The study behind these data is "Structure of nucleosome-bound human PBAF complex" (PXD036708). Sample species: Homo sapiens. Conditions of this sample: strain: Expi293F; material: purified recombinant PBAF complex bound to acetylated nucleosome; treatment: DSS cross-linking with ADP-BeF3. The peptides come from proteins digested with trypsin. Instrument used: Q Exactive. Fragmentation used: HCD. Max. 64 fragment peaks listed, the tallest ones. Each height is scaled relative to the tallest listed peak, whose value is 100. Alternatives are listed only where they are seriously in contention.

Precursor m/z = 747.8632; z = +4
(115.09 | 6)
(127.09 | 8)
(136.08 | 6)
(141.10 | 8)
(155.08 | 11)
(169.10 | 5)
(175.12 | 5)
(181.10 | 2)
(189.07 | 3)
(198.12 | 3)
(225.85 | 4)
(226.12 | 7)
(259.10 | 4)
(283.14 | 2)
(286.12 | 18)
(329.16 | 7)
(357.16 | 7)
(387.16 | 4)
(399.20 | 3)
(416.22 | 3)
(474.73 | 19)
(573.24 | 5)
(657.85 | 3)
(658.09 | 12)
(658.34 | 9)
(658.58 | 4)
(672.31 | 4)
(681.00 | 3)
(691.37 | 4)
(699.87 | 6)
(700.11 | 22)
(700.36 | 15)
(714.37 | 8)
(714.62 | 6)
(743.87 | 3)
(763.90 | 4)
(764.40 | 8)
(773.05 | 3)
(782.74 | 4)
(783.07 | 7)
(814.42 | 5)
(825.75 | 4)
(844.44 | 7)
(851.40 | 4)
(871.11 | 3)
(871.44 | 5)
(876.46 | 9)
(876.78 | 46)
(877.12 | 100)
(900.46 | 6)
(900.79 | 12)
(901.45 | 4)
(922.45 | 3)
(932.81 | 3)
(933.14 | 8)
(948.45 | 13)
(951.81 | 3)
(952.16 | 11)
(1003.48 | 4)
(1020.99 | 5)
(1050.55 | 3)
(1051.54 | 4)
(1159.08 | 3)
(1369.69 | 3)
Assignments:
mz,ion
175.12,y(1)
259.10,b(2)
387.16,b(3)
474.73,y(8)++
573.24,b(4)
672.31,b(5)
681.00,b(18)+++
691.37,y(6)
773.05,y(21)+++
851.40,y(7)
948.45,y(8)
1003.48,y(18)++
1020.99,b(18)++
1159.08,y(21)++
Interpretation: [Carbamidomethyl]-NSQWVPTLPNSSHHLDAVPC[Carbamidomethyl]STTINR (35%); else other (65%)
Precursor neutral mass: 2987.424 Da